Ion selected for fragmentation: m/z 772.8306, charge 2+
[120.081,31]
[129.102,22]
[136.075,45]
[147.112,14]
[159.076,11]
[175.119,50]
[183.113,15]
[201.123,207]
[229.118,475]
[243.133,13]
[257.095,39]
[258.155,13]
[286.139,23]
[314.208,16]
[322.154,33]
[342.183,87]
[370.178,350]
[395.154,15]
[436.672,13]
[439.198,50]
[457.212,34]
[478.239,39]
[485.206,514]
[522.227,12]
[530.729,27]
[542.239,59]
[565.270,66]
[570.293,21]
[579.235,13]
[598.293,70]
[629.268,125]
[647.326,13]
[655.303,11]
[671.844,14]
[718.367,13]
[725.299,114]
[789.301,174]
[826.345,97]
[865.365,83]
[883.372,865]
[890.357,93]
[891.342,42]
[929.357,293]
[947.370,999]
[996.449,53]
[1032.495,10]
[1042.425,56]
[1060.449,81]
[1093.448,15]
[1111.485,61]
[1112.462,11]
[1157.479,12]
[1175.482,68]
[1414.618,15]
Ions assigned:
m/z 175.119: y1 +R
m/z 322.154: y2 +M[+15.9949]
m/z 542.239: y4 +GY
m/z 629.268: y5 +S
m/z 789.301: y6 +C[+57.0215]
m/z 395.154: y6(2+)
m/z 890.357: y7 +T
m/z 947.370: y8 +G
m/z 530.729: y9(2+) +I
m/z 1175.482: y10 +D
m/z 257.095: b2 +C[+39.9949]I
m/z 370.178: b3 +I
m/z 485.206: b4 +D
m/z 598.293: b5 +I
m/z 1060.449: b10
m/z 258.155: y2-CH4SO
m/z 478.239: y4-CH4SO
m/z 565.270: y5-CH4SO
m/z 725.299: y6-CH4SO
m/z 826.345: y7-CH4SO
m/z 436.672: y7-H2O(2+)
m/z 883.372: y8-CH4SO
m/z 929.357: y8-H2O
m/z 996.449: y9-CH4SO
m/z 1111.485: y10-CH4SO
m/z 1157.479: y10-H2O
m/z 579.235: y10-H2O(2+)
m/z 1042.425: b10-H2O
m/z 342.183: a3
m/z 457.212: a4
m/z 570.293: a5
m/z 159.076: internal GT
m/z 201.123: internal ID-CO
m/z 229.118: internal ID
m/z 286.139: internal DIG
m/z 136.075: Y immonium
Rank 1: C[+39.9949]IIDIGTC[+57.0215]SGYM[+15.9949]R (moderate, 75%); alternatively something else (very weak, 25%)
Neutral mass: 1543.647 Da

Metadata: Sample species: Drosophila melanogaster. The sample: strain: w1118; material: sperm from seminal vesicles; time: 7 days old; medium: cornmeal medium. Protease used: trypsin. These spectra were measured on Q Exactive.